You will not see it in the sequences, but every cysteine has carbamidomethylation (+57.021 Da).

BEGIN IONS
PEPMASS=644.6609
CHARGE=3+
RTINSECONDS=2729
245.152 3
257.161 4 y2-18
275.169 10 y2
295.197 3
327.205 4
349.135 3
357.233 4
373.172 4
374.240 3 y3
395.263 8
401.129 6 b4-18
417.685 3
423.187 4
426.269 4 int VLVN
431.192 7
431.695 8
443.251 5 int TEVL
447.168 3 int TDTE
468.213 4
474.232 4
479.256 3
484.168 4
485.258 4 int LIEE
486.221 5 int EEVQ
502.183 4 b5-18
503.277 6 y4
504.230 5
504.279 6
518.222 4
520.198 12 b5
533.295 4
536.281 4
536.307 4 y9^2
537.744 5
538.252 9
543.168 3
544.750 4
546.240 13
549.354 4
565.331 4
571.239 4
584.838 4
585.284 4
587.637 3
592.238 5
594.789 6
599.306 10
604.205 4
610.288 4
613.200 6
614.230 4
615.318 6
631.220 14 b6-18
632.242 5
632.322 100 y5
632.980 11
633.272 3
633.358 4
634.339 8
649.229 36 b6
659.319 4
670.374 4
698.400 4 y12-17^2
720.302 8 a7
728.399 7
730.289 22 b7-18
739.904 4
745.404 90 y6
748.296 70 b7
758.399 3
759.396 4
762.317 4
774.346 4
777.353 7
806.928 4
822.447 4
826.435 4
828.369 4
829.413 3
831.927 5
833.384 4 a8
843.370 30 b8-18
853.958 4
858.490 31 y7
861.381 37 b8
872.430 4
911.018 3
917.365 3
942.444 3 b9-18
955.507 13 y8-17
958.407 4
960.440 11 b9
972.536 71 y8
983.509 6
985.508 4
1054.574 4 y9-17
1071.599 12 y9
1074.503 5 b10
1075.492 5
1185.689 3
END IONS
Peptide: SDTDTEVLVNLIEEVQK
Certainty: 99%
Alternatives: none close
Modified residues: none; Chemical formula: C82H138N20O33; Monoisotopic mass: 1930.9735 Da; Bonds covered: 11 of 16; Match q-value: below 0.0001; Observed mass: 1930.961 Da

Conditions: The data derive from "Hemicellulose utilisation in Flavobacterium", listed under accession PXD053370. Sample origin: Flavobacterium sp. F52. Experimental condition: material: whole cells; medium: minimal A medium with glucose. The digestion used trypsin. For these measurements the instrument was Orbitrap Fusion.